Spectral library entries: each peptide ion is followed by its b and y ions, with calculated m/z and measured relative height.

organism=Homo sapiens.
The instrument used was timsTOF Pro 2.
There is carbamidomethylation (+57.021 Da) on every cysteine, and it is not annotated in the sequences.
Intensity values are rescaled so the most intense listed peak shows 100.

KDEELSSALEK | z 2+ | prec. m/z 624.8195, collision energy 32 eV
276.155 63 y2
389.239 37 y3
460.277 34 y4
502.214 41 b4
547.309 29 y5
615.298 100 b5
634.341 34 y6
702.330 17 b6
747.425 37 y7
789.362 30 b7
860.400 79 b8
876.467 63 y8
973.484 69 b9
1005.510 69 y9
1102.526 60 b10
1120.537 14 y10

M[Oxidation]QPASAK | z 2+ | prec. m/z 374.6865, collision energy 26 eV
218.150 64 y2
305.182 46 y3
376.219 100 y4
444.191 38 b4
473.272 58 y5
601.330 13 y6

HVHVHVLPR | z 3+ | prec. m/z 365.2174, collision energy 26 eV
237.135 69 b2
272.172 90 y2
305.664 66 b5(2+)
311.195 55 y5(2+)
360.729 65 y6(2+)
374.194 29 b3
385.256 76 y3
429.259 47 y7(2+)
473.262 42 b4
478.793 25 y8(2+)
484.324 100 y4
621.383 73 y5
720.452 38 y6

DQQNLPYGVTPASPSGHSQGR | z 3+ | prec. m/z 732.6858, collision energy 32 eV
244.093 36 b2
372.151 35 b3
413.202 25 y8(2+)
447.231 30 y4
456.718 37 y9(2+)
486.194 69 b4
492.236 44 y10(2+)
540.763 41 y11(2+)
584.290 13 y5
591.286 27 y12(2+)
599.278 66 b5
640.821 41 y13(2+)
641.311 36 y6
669.331 71 y14(2+)
728.343 35 y7
750.863 35 y15(2+)
799.390 100 y16(2+)
825.396 17 y8
855.932 28 y17(2+)
859.394 22 b7
912.428 13 y9
912.953 28 y18(2+)
918.929 7 b18(2+)
976.982 18 y19(2+)
982.958 37 b19(2+)
1015.484 15 b9
1080.518 29 y11
1116.532 6 b10
1181.566 13 y12

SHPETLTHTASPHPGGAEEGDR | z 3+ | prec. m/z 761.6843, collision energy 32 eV
225.098 75 b2
322.151 44 b3
347.167 93 y3
444.196 100 y9(2+)
451.194 40 b4
452.220 88 b8(2+)
502.743 77 b9(2+)
561.252 75 y11(2+)
581.778 86 b11(2+)
640.287 100 y13(2+)
665.325 18 b6
698.834 100 b13(2+)
733.311 81 y7
766.373 54 b7
809.864 88 y16(2+)
866.406 49 y17(2+)
887.385 46 y9
903.432 68 b8
904.422 72 b18(2+)
1029.977 88 y20(2+)